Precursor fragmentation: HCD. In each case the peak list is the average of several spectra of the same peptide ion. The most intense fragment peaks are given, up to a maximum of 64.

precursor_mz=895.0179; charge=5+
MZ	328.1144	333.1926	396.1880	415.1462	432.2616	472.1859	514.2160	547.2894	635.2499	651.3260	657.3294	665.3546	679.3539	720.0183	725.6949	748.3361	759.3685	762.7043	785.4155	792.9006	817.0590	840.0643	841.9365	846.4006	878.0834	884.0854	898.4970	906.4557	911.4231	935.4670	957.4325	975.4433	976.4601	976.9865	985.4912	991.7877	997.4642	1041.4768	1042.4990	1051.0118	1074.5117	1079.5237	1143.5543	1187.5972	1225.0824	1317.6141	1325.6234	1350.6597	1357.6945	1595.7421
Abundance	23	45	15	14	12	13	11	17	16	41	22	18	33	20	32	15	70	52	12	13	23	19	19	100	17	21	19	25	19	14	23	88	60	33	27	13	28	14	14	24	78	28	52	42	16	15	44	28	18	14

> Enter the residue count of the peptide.
Number of residues: 41.

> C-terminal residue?
K, that is, lysine.

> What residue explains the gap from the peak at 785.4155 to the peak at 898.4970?
They sit 113.0815 apart, and that matches leucine or isoleucine (L/I) (residue mass 113.0841).

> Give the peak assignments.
{"y2": 333.1926, "y3": 432.2616, "y4": 547.2894, "y6": 759.3685, "y7": 846.4006, "y8": 975.4433, "y9": 1074.5117, "y10": 1187.5972, "y11": 1350.6597, "y14": 1595.7421, "y16++": 911.4231, "b7": 785.4155, "b8": 898.4970, "b13": 1357.6945, "b13++": 679.3539, "b16++": 841.9365, "b17++": 906.4557, "b19++": 985.4912, "b19+++": 657.3294, "b20++": 1051.0118, "b21++": 1079.5237, "b21+++": 720.0183, "b22++": 1143.5543, "b22+++": 762.7043, "b23++": 1225.0824, "b23+++": 817.0590, "b25++": 1325.6234, "b25+++": 884.0854, "b29+++": 997.4642, "y8-H2O": 957.4325, "b19-NH3++": 976.9865, "b20-NH3++": 1042.4990, "internal PDD": 328.1144, "internal SPDD": 415.1462, "internal PEGGM": 472.1859, "internal PEGGMY": 635.2499, "y8 13C": 976.4601}

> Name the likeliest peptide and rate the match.
RGEESILIGHAGHPEVEGTMGQYSNPEGGMYLVESPDDVWK (99%)

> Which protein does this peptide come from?
4-hydroxy-3-methylbut-2-enyl diphosphate reductase (ispH, P62623), residues 112 to 152.